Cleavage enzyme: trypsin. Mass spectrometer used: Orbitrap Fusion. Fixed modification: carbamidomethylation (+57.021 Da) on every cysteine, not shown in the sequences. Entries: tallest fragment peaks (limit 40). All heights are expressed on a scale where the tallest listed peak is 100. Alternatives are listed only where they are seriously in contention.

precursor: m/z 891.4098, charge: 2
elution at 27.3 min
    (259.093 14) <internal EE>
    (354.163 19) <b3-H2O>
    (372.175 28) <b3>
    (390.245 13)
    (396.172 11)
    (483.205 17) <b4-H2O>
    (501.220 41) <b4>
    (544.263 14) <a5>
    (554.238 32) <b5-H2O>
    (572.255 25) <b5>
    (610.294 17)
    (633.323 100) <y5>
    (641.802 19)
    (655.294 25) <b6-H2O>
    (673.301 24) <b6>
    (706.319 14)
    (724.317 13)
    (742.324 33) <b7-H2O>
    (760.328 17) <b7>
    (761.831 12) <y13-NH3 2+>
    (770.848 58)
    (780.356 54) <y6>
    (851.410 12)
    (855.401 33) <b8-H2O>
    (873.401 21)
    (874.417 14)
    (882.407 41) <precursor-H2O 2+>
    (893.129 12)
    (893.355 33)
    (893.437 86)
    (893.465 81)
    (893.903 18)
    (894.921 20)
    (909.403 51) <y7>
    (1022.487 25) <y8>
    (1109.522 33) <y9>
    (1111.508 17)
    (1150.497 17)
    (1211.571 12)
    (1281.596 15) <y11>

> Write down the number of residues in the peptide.
15 residues long.

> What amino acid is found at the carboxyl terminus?
It is lysine (K).

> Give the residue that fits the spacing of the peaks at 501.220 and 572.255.
Gap: 71.035 | Match: alanine (A) | Residue mass: 71.037

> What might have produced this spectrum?
EIEEATSLEM(ox)PM(ox)LEK
Confidence: very strong